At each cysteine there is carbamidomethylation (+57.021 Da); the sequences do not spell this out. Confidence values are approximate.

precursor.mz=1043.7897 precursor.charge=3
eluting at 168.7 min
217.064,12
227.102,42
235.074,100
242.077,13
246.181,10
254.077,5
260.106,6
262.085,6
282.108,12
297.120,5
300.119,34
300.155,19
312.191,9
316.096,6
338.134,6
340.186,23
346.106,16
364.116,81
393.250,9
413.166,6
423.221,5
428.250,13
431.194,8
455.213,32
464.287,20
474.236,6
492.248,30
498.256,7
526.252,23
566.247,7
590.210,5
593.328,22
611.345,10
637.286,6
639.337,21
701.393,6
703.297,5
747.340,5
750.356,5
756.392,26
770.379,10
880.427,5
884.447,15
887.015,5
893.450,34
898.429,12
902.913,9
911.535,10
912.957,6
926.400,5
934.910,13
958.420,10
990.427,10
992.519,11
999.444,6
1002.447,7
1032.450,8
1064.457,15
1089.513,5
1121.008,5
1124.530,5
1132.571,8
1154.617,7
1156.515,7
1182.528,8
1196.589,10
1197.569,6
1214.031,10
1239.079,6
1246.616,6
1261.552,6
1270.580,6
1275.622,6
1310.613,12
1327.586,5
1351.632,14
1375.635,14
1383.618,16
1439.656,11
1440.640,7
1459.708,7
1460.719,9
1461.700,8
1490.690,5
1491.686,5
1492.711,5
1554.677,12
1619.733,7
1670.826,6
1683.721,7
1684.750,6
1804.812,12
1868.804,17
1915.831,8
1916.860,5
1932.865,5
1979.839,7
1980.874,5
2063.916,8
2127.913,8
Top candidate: M(+15.99)SEPEIDALMQGQEDENGM(+15.99)VHYEAFVK - 0.99
Modified residues: oxidation on M1 and oxidation on M19 | Molecular formula: C132H201N33O49S3 | Precursor error: +1.9 ppm | Share of listed intensity explained: 67% | Cleavages seen: 20 of 26 | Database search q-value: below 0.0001 | Protein match: Fast skeletal muscle myosin light polypeptide 3 (mylz3, Q9I8U7) | Organism: Danio rerio | Measured neutral mass: 3128.347 Da | Order not shown by the fragments: M1-S2, P4-E5, M10-Q11, G12-Q13, G18-M19, V26-K27
Explained peaks: 246.181 (y_2); 393.250 (y_3); 464.287 (y_4); 593.328 (y_5); 756.392 (y_6); 893.450 (y_7); 992.519 (y_8); 1196.589 (y_10); 1310.613 (y_11); 1439.656 (y_12); 1554.677 (y_13); 1683.721 (y_14); 1868.804 (y_16); 934.910 (y_16(2+)); 2127.913 (y_18); 1064.457 (y_18(2+)); 1121.008 (y_19(2+)); 1156.515 (y_20(2+)); 1214.031 (y_21(2+)); 1270.580 (y_22(2+)); 1383.618 (y_24(2+)); 235.074 (b_2); 364.116 (b_3); 590.210 (b_5); 703.297 (b_6); 1002.447 (b_9); 1261.552 (b_11); 1132.571 (y_10-64); 1246.616 (y_11-64); 1490.690 (y_13-64); 1619.733 (y_14-64); 1804.812 (y_16-64); 902.913 (y_16-64(2+)); 926.400 (y_16-17(2+)); 1932.865 (y_17-64); 1979.839 (y_17-17); 990.427 (y_17-17(2+)); 2063.916 (y_18-64); 217.064 (b_2-18); 300.119 (b_3-64); 346.106 (b_3-18); 227.102 (int. EP); 260.106 (int. MQ); 300.155 (int. IDA); 340.186 (int. PEI); 431.194 (int. DALM); 455.213 (int. PEID); 526.252 (int. PEIDA); 639.337 (int. PEIDAL); 1491.686 (y_13-64+i)

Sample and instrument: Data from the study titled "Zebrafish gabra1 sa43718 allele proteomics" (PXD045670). The material is from Danio rerio. Proteomics of whole brain homogenates from zebrafish larvae carrying the gabra1 sa43718 nonsense allele compared with wildtype siblings. Pools of nine brains per genotype with two biological replicates were analysed to find proteins with abnormal expression after loss of gabra1 function. Sample details: material: whole brain homogenate. The proteins had been digested by trypsin. MS instrument: Q Exactive.